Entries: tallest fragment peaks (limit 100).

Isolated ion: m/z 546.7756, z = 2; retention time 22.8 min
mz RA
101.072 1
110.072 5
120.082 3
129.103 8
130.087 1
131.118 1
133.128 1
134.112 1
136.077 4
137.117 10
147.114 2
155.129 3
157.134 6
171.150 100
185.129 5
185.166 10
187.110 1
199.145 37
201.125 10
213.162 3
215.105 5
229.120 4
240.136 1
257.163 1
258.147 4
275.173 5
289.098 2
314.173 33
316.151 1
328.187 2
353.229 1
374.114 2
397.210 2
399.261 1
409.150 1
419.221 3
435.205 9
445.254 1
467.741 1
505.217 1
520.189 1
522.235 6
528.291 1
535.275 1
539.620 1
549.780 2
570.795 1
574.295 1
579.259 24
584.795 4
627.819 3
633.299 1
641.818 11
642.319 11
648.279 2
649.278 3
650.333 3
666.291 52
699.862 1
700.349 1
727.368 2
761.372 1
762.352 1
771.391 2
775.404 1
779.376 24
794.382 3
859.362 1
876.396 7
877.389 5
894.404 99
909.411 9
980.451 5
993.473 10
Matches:
1) VVDLSGSC(cam)QK: firm
Modified residues: carbamidomethylation on C8 | Elemental formula: C44H77N13O17S | Precursor error: +7.8 ppm | Taxon: Homo sapiens | Observed mass: 1091.537 Da | Order not fixed by the main ion series: none
Fragment annotation: 171.150 [a2] | 894.404 [y8] | 666.291 [y6] | 199.145 [b2] | 314.173 [b3] | 579.259 [y5] | 779.376 [y7] | 993.473 [y9] | 201.125 [internal LS] | 435.205 [y3] | 129.103 [y1-H2O] | 876.396 [y8-H2O] | 522.235 [y4] | 275.173 [y2] | 215.105 [internal VD] | 258.147 [y2-NH3] | 229.120 [internal DL] | 328.187 [internal VDL] | 648.279 [y6-H2O] | 147.114 [y1] | 289.098 [internal C(cam)Q] | 187.110 [internal VD-CO] | 316.151 [internal DLS] | 257.163 [y2-H2O] | 101.072 [imm(Q)] | 761.372 [y7-H2O] | 762.352 [y7-NH3] | 130.087 [y1-NH3]

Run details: Sample from Homo sapiens. Experimental condition: extract: whole proteome; method: triplex SILAC (light/medium/heavy), basic reversed-phase fractionation, Q Exactive; silac mix: light DMSO, medium lenalidomide 1 uM, heavy lenalidomide 10 uM; fraction: 23. Protein cleavage by trypsin. The data were collected using HCD fragmentation.